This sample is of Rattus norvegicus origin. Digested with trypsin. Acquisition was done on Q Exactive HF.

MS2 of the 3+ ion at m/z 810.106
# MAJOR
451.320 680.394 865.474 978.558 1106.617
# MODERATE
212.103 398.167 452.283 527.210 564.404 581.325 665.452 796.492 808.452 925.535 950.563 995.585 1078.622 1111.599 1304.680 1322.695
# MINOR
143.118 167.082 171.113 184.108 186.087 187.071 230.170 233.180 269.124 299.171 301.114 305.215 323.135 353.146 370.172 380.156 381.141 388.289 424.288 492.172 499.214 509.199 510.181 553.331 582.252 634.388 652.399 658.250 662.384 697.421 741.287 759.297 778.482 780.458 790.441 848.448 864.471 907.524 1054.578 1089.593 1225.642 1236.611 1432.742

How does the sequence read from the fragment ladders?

The precursor sits at m/z 810.106 with charge 3+, so the neutral mass is 2427.296 Da.

y-ion ladder, read starting at the C-terminus, from H2O plus a proton (19.018):
y1 451.320: +432.302 = K(+304.21)
y2 564.404: +113.084 = L/I
y3 665.452: +101.048 = T
y4 796.492: +131.040 = M
y5 925.535: +129.043 = E
y6 1054.578: +129.043 = E
y7 1111.599: +57.021 = G
y8 1225.642: +114.043 = N
y9 1322.695: +97.053 = P
Remainder from the last y ion to MH+: 1105.61 = an unassigned stretch

Reading the b ions from the N-terminus, with a proton (1.007) as the start:
b1 452.283: +451.276 = F with the terminal +304.21
b2 581.325: +129.042 = E
b3 680.394: +99.069 = V
b4 808.452: +128.058 = Q
b5 865.474: +57.022 = G
b6 978.558: +113.084 = L/I
b7 1106.617: +128.059 = Q

The spectrum is assigned to (tmtpro)-FEVQGLQPNGEEMTLK(tmtpro), calculated mass 2427.296 Da. Note that the steps do not separate L from I.

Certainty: 99%
Annotation: internal GL-CO at 143.118 | internal GL at 171.113 | internal PN-CO at 184.108 | internal QG at 186.087 | internal GE at 187.071 | internal PN at 212.103 | internal PNG at 269.124 | internal QGL at 299.171 | internal NGE at 301.114 | whole tag at 305.215 | internal PNGE at 398.167 | a1 at 424.288 | y1 at 451.320 | b1 at 452.283 | internal PNGEE at 527.210 | a2 at 553.331 | y2 at 564.404 | b2 at 581.325 | a3 at 652.399 | internal PNGEEM at 658.250 | b3-H2O at 662.384 | y3 at 665.452 | b3 at 680.394 | y4-H2O at 778.482 | a4 at 780.458 | b4-H2O at 790.441 | y4 at 796.492 | b4 at 808.452 | b5-NH3 at 848.448 | b5 at 865.474 | y5-H2O at 907.524 | y5 at 925.535 | a6 at 950.563 | b6 at 978.558 | y6 at 1054.578 | a7 at 1078.622 | b7-NH3 at 1089.593 | b7 at 1106.617 | y7 at 1111.599 | y8 at 1225.642 | y9-H2O at 1304.680 | y9 at 1322.695 | y10-H2O at 1432.742